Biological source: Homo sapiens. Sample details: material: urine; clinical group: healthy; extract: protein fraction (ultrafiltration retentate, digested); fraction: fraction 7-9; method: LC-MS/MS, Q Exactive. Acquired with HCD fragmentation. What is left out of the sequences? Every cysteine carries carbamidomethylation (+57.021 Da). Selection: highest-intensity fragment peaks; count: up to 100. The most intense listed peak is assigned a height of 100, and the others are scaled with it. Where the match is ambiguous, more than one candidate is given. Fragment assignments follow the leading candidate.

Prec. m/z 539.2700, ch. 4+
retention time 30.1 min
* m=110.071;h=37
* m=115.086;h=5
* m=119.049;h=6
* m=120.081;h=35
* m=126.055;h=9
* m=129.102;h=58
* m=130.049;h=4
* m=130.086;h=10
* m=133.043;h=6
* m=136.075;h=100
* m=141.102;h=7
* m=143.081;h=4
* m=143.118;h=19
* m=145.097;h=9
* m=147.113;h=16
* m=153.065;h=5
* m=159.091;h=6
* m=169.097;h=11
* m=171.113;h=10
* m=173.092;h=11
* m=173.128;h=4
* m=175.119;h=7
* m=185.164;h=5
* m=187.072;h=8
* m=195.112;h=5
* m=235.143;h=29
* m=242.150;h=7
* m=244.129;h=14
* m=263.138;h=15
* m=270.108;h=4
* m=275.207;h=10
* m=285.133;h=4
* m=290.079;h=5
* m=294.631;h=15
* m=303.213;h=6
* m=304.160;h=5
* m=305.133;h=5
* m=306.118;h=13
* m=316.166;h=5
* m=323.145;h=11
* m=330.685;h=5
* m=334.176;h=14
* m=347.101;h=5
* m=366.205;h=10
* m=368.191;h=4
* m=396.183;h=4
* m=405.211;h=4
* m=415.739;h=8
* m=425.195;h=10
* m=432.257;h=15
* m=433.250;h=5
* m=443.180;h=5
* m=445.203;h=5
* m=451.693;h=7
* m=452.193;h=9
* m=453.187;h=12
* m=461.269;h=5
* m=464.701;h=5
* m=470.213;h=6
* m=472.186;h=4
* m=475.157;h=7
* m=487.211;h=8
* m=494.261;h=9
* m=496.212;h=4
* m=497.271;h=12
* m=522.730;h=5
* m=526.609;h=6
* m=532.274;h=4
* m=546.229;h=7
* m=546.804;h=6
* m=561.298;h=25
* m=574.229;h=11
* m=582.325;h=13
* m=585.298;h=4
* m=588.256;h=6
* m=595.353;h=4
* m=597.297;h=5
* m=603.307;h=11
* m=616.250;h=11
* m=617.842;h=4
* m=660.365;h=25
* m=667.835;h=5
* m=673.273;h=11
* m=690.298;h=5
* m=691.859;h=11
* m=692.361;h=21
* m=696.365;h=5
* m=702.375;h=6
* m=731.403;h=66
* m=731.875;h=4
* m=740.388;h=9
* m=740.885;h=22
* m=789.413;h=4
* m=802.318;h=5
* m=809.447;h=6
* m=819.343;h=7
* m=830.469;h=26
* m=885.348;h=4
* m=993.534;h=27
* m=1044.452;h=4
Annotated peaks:
y1: 147.113
y2: 303.213
y3: 432.257
y4: 561.298
y5: 660.365
y5^2: 330.685
y6: 731.403
y6^2: 366.205
y7: 830.469
y7^2: 415.739
y8: 993.534
y8^2: 497.271
y9^2: 546.804
y10^2: 582.325
y11^2: 617.842
b3: 323.145
b4: 470.213
b6: 690.298
b7: 819.343
b9^2: 496.212
y1-H2O: 129.102
y1-NH3: 130.086
b3-H2O: 305.133
b3-NH3: 306.118
b4-NH3: 453.187
b5-NH3: 616.250
b6-NH3: 673.273
b7-NH3: 802.318
b8-H2O^2: 451.693
b9-H2O^2: 487.211
b10-H2O: 1044.452
b10-H2O^2: 522.730
internal AA-CO: 115.086
internal AA: 143.081
internal AV-CO: 143.118
internal TA-CO: 145.097
internal AV: 171.113
internal TA: 173.092
internal GE: 187.072
internal VY-CO: 235.143
internal AAV: 242.150
internal TAA: 244.129
internal VY: 263.138
internal HF: 285.133
internal AVY: 334.176
internal AAVY: 405.211
H immonium: 110.071
F immonium: 120.081
Y immonium: 136.075
Match: QGHFYGETAAVYVAVEERK
Posterior probability: 0.99
Modifications: none
From protein: Polymeric immunoglobulin receptor (PIGR, P01833)
Position in protein: 548-566
Measured neutral mass: 2153.051 Da